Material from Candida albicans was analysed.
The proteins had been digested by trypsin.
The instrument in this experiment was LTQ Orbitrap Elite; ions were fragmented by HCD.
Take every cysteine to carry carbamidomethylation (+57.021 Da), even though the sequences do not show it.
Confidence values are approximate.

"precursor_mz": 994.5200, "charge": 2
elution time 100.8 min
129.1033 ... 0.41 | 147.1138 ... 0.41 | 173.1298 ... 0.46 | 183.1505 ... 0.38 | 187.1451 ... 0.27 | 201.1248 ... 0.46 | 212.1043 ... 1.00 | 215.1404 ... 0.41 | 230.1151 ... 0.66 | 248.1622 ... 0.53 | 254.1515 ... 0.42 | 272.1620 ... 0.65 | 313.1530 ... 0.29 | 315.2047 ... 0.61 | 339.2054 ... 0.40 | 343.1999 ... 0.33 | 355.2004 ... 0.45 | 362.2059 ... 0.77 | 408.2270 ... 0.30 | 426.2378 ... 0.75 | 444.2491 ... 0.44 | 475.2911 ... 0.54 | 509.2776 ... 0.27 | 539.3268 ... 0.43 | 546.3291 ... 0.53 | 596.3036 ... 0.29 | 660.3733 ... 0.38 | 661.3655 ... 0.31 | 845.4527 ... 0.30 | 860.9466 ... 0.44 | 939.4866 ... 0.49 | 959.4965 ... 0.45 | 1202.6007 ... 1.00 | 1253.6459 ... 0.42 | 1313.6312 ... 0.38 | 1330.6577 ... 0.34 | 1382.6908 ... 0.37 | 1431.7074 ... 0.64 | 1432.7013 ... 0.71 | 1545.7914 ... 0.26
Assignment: ATGLTLTQGWNNANALNTK
Posterior probability: 99%
PTMs: none
Calculated mass: 1987.0123 Da
Share of listed intensity explained: 70%
Backbone bonds with an ion: 14 of 18
Marked peaks:
129.1033	y1-H2O
147.1138	y1
187.1451	internal LT-CO
212.1043	b3-H2O
215.1404	internal LT
230.1151	b3
248.1622	y2
254.1515	internal TGL-H2O
272.1620	internal TGL
315.2047	a4
343.1999	b4
362.2059	y3
426.2378	b5-H2O
444.2491	b5
475.2911	y4
539.3268	b6-H2O
546.3291	y5
660.3733	y6
845.4527	y8
959.4965	y9
1202.6007	y11
1313.6312	y12-NH3
1330.6577	y12
1431.7074	y13
1432.7013	y13 M+1